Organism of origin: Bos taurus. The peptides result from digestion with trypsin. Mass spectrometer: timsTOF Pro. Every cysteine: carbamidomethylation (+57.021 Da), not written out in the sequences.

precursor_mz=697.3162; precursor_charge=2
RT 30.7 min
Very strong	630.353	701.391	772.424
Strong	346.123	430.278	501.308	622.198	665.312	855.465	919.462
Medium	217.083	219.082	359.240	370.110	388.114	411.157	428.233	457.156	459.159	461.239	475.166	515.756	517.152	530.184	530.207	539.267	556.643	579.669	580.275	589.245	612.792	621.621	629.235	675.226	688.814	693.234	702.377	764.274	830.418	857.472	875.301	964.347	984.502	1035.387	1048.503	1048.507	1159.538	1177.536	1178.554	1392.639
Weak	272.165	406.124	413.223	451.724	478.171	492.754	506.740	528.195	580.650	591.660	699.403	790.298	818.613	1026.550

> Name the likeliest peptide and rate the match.
1) SEEEM(ox)AAEAAALR [99%]

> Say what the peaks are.
y8 (772.424), y7 (701.391), y6 (630.353), y5 (501.308), y9 (919.462), y9-CH4SO (855.465), b3 (346.123), y4 (430.278), b5 (622.198), precursor-CH4SO++ (665.312), b4 (475.166), b2 (217.083), y10 (1048.507), y3 (359.240), b6 (693.234), b6-H2O (675.226), b7 (764.274), precursor-NH3++ (688.814), int(EEM(ox)-H2O) (388.114), y10-CH4SO (984.502), y11 (1177.536), b10 (1035.387), y11-H2O++ (580.275), b9 (964.347), b4-H2O (457.156), y10-H2O++ (515.756), b8-H2O (875.301), y11-H2O (1159.538), b6-CH4SO (629.235), int(EEM(ox)) (406.124), y9-NH3++ (451.724)

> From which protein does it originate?
Bis(5'-adenosyl)-triphosphatase (FHIT, Q1KZG4), residues 133 to 145.